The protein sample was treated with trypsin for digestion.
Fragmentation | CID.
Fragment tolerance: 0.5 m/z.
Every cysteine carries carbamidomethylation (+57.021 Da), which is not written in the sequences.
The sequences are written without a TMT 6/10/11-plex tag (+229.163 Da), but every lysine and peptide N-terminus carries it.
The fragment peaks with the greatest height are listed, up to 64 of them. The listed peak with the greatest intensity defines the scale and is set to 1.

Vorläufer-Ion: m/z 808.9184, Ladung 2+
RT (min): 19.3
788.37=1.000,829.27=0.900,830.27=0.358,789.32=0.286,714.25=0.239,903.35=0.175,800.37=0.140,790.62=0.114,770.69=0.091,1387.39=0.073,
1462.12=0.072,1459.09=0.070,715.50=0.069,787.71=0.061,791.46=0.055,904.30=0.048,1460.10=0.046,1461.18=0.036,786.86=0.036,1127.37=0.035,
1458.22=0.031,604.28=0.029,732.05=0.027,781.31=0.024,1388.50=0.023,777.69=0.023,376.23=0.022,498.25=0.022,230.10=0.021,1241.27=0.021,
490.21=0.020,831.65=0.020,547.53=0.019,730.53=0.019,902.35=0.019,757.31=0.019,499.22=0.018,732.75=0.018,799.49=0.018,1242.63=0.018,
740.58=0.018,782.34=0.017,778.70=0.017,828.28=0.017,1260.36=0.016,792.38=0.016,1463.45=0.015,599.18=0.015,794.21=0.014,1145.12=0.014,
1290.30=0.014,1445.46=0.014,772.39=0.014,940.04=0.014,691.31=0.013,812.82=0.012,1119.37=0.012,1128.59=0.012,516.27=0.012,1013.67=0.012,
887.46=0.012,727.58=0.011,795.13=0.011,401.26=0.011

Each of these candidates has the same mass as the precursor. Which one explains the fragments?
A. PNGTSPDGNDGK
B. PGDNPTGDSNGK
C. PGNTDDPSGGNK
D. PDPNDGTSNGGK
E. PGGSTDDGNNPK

PGNTDDPSGGNK, choice C.

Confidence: 99%
Matched peaks: 788.37 is y6 | 829.27 is b6 | 830.27 is b6 iso1 | 789.32 is y6 iso1 | 714.25 is b5 | 903.35 is y7 | 904.30 is y7 iso1 | 1127.37 is b10 | 604.28 is y4 | 376.23 is y1 | 498.25 is b3 | 490.21 is y2 | 691.31 is y5